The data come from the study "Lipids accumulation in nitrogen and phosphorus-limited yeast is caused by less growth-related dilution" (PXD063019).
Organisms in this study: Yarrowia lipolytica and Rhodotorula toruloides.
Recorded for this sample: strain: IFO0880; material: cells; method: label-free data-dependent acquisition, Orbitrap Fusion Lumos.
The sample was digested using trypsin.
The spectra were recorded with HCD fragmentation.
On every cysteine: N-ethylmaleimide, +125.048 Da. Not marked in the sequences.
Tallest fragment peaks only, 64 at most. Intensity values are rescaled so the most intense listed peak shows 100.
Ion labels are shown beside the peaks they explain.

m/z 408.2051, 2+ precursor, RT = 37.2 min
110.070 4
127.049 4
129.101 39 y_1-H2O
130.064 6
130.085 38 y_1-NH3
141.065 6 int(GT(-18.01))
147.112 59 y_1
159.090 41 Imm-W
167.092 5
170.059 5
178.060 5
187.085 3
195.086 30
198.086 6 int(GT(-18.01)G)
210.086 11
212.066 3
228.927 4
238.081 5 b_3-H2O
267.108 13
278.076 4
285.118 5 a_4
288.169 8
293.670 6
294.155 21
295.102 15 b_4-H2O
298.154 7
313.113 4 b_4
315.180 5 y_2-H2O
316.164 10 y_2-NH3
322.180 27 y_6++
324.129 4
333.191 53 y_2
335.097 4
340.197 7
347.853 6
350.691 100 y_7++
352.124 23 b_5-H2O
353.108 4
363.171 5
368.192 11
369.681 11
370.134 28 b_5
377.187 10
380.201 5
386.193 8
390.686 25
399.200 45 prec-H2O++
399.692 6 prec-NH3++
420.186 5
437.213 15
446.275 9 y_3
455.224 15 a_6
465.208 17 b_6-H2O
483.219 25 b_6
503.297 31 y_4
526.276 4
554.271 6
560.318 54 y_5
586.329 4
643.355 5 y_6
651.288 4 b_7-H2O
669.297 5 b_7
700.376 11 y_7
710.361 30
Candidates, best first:
#1 DGT(-18.01)GGIWK [85%]
#2 another sequence or form [15%]
Chemical formula: C37H54N10O11 | Calculated monoisotopic mass: 814.3974 Da | Mass error: -2.1 ppm | Matched intensity: 69% | Bond coverage: 7 of 7 | Precursor neutral mass: 814.396 Da | Order not fixed by the main ion series: none